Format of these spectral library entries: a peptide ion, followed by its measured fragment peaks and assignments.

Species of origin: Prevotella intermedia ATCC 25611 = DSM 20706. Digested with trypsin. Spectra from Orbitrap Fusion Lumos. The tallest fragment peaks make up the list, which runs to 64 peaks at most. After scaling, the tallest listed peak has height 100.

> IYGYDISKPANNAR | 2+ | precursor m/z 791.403
m/z: 110.07 Int.: 16
m/z: 129.10 Int.: 50
m/z: 130.09 Int.: 18
m/z: 136.08 Int.: 44 (imm Y)
m/z: 136.88 Int.: 6
m/z: 145.05 Int.: 6
m/z: 147.11 Int.: 20
m/z: 158.25 Int.: 7
m/z: 166.06 Int.: 7
m/z: 167.09 Int.: 10
m/z: 170.30 Int.: 6
m/z: 171.11 Int.: 7
m/z: 175.12 Int.: 17 (y1)
m/z: 178.06 Int.: 7
m/z: 195.09 Int.: 31
m/z: 200.14 Int.: 6
m/z: 205.85 Int.: 6
m/z: 208.17 Int.: 8
m/z: 216.13 Int.: 9 (internal SK)
m/z: 218.12 Int.: 7
m/z: 221.09 Int.: 10 (internal YG)
m/z: 249.16 Int.: 32 (a2)
m/z: 252.11 Int.: 7
m/z: 264.93 Int.: 7
m/z: 277.12 Int.: 26
m/z: 277.15 Int.: 21 (b2)
m/z: 300.82 Int.: 8
m/z: 305.11 Int.: 19
m/z: 325.46 Int.: 9
m/z: 334.18 Int.: 21 (b3)
m/z: 336.12 Int.: 19 (internal GYD)
m/z: 356.16 Int.: 7
m/z: 386.22 Int.: 8
m/z: 499.18 Int.: 15 (internal YGYD)
m/z: 624.82 Int.: 12 (y11^2+)
m/z: 625.31 Int.: 16 (y6-NH3)
m/z: 642.33 Int.: 100 (y6)
m/z: 653.33 Int.: 16 (y12^2+)
m/z: 654.24 Int.: 9
m/z: 656.38 Int.: 16
m/z: 692.37 Int.: 18
m/z: 734.86 Int.: 20 (y13^2+)
m/z: 746.42 Int.: 7
m/z: 758.41 Int.: 17
m/z: 759.90 Int.: 11
m/z: 770.43 Int.: 22 (y7)
m/z: 778.07 Int.: 8
m/z: 782.38 Int.: 8
m/z: 820.47 Int.: 17
m/z: 839.92 Int.: 14
m/z: 840.43 Int.: 13 (y8-NH3)
m/z: 857.46 Int.: 61 (y8)
m/z: 900.05 Int.: 8
m/z: 908.96 Int.: 8
m/z: 936.97 Int.: 15
m/z: 939.46 Int.: 9
m/z: 953.51 Int.: 8
m/z: 970.54 Int.: 30 (y9)
m/z: 992.56 Int.: 9
m/z: 1085.57 Int.: 30 (y10)
m/z: 1106.59 Int.: 16
m/z: 1176.59 Int.: 10
m/z: 1305.66 Int.: 32 (y12)
m/z: 1399.96 Int.: 9
Confidence: firm, 99%

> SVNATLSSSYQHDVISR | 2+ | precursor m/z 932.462
m/z: 129.10 Int.: 10
m/z: 143.12 Int.: 15
m/z: 143.12 Int.: 8
m/z: 147.11 Int.: 13
m/z: 159.11 Int.: 17 (a2)
m/z: 171.11 Int.: 8
m/z: 175.12 Int.: 17 (y1)
m/z: 186.09 Int.: 14 (internal NA)
m/z: 187.11 Int.: 22 (b2)
m/z: 195.67 Int.: 10
m/z: 204.13 Int.: 13
m/z: 228.13 Int.: 14
m/z: 251.27 Int.: 9
m/z: 256.53 Int.: 10
m/z: 265.12 Int.: 9
m/z: 265.42 Int.: 8
m/z: 269.12 Int.: 24 (internal NAT-H2O)
m/z: 275.10 Int.: 11
m/z: 285.16 Int.: 88
m/z: 287.13 Int.: 16 (internal NAT)
m/z: 294.81 Int.: 9
m/z: 301.15 Int.: 38 (b3)
m/z: 370.25 Int.: 14
m/z: 372.19 Int.: 13 (b4)
m/z: 382.21 Int.: 11
m/z: 398.24 Int.: 23
m/z: 403.23 Int.: 17
m/z: 437.21 Int.: 9
m/z: 455.22 Int.: 21 (b5-H2O)
m/z: 466.30 Int.: 12
m/z: 474.30 Int.: 38 (y4)
m/z: 589.33 Int.: 15 (y5)
m/z: 639.81 Int.: 13 (y11^2+)
m/z: 652.50 Int.: 10
m/z: 680.30 Int.: 11
m/z: 685.88 Int.: 12
m/z: 726.39 Int.: 17 (y6)
m/z: 745.37 Int.: 9
m/z: 747.37 Int.: 22
m/z: 782.38 Int.: 15 (y14^2+)
m/z: 803.44 Int.: 48
m/z: 854.45 Int.: 19 (y7)
m/z: 867.44 Int.: 67
m/z: 914.48 Int.: 13
m/z: 940.44 Int.: 10
m/z: 953.48 Int.: 11
m/z: 1017.51 Int.: 14 (y8)
m/z: 1032.49 Int.: 13
m/z: 1076.51 Int.: 10
m/z: 1104.54 Int.: 34 (y9)
m/z: 1140.50 Int.: 13
m/z: 1190.54 Int.: 16
m/z: 1191.57 Int.: 54 (y10)
m/z: 1227.60 Int.: 13
m/z: 1274.57 Int.: 10
m/z: 1278.61 Int.: 100 (y11)
m/z: 1291.60 Int.: 42
m/z: 1355.60 Int.: 30
m/z: 1391.69 Int.: 57 (y12)
m/z: 1404.68 Int.: 24
m/z: 1474.69 Int.: 11
m/z: 1492.74 Int.: 35 (y13)
m/z: 1563.79 Int.: 12 (y14)
m/z: 1564.78 Int.: 13 (y14 13C)
Confidence: firm, 99%

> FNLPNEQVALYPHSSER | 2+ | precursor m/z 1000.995
m/z: 116.07 Int.: 4
m/z: 120.08 Int.: 20 (imm F)
m/z: 147.11 Int.: 3
m/z: 175.12 Int.: 14 (y1)
m/z: 184.11 Int.: 3 (internal PN-CO)
m/z: 186.12 Int.: 3
m/z: 200.14 Int.: 3
m/z: 212.10 Int.: 17 (internal PN)
m/z: 217.10 Int.: 7
m/z: 234.12 Int.: 4 (a2)
m/z: 235.12 Int.: 7 (internal PH)
m/z: 245.09 Int.: 7 (b2-NH3)
m/z: 262.12 Int.: 56 (b2)
m/z: 301.11 Int.: 4
m/z: 330.18 Int.: 3
m/z: 341.15 Int.: 22 (internal PNE)
m/z: 358.17 Int.: 6 (b3-NH3)
m/z: 372.15 Int.: 4 (internal NEQ)
m/z: 375.20 Int.: 4 (b3)
m/z: 391.20 Int.: 5 (y3)
m/z: 410.20 Int.: 3
m/z: 441.21 Int.: 3
m/z: 452.18 Int.: 5
m/z: 469.20 Int.: 24 (internal PNEQ)
m/z: 478.23 Int.: 10 (y4)
m/z: 538.23 Int.: 3 (internal PHSSE)
m/z: 540.28 Int.: 5
m/z: 550.27 Int.: 4
m/z: 551.25 Int.: 7
m/z: 568.27 Int.: 16 (internal PNEQV)
m/z: 582.29 Int.: 4
m/z: 615.29 Int.: 8 (y5)
m/z: 622.29 Int.: 3
m/z: 639.31 Int.: 8 (internal PNEQVA)
m/z: 652.31 Int.: 3
m/z: 694.33 Int.: 6 (y6-H2O)
m/z: 695.31 Int.: 8 (y6-NH3)
m/z: 712.34 Int.: 100 (y6)
m/z: 752.39 Int.: 4
m/z: 805.39 Int.: 4 (y14-NH3^2+)
m/z: 813.90 Int.: 3 (y14^2+)
m/z: 814.40 Int.: 8
m/z: 857.39 Int.: 4 (y7-H2O)
m/z: 858.38 Int.: 4 (y7-NH3)
m/z: 875.40 Int.: 43 (y7)
m/z: 885.40 Int.: 3
m/z: 988.48 Int.: 29 (y8)
m/z: 1042.50 Int.: 3 (y9-NH3)
m/z: 1059.52 Int.: 69 (y9)
m/z: 1069.51 Int.: 3
m/z: 1158.59 Int.: 31 (y10)
m/z: 1188.58 Int.: 4
m/z: 1252.60 Int.: 4
m/z: 1268.62 Int.: 3
m/z: 1269.63 Int.: 6 (y11-NH3)
m/z: 1286.65 Int.: 20 (y11)
m/z: 1397.67 Int.: 3 (y12-H2O)
m/z: 1398.67 Int.: 4 (y12-NH3)
m/z: 1415.69 Int.: 9 (y12)
m/z: 1416.70 Int.: 10 (y12 13C)
m/z: 1512.72 Int.: 4 (y13-NH3)
m/z: 1529.73 Int.: 10 (y13)
m/z: 1540.69 Int.: 3
m/z: 1626.79 Int.: 37 (y14)
Confidence: firm, 99%